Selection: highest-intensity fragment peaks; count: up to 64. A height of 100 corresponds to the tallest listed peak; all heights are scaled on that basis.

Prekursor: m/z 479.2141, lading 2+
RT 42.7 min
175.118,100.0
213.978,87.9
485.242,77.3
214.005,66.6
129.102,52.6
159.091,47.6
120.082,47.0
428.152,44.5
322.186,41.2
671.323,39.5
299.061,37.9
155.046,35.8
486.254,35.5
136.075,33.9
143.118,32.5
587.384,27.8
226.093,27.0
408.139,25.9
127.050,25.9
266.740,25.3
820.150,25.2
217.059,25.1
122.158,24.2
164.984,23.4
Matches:
  GNDWYFR	very high, 99%
Elemental formula: C45H56N12O12
Precursor mass error: -0.4 ppm
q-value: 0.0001
Protein's organism: Mycobacterium tuberculosis
Annotation: 175.118 is y1, 322.186 is y2, 485.242 is y3, 671.323 is y4, 155.046 is b2-NH3, 120.082 is imm(F), 136.075 is imm(Y), 159.091 is imm(W)

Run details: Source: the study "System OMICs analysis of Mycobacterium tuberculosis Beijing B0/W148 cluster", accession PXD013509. The sample under study is from Mycobacterium tuberculosis. Sample details: material: cells; medium: Middlebrook 7H9 with OADC; extract: whole-cell lysate, in-gel trypsin digest. Digest: trypsin. The experiment used Q Exactive as its mass spectrometer.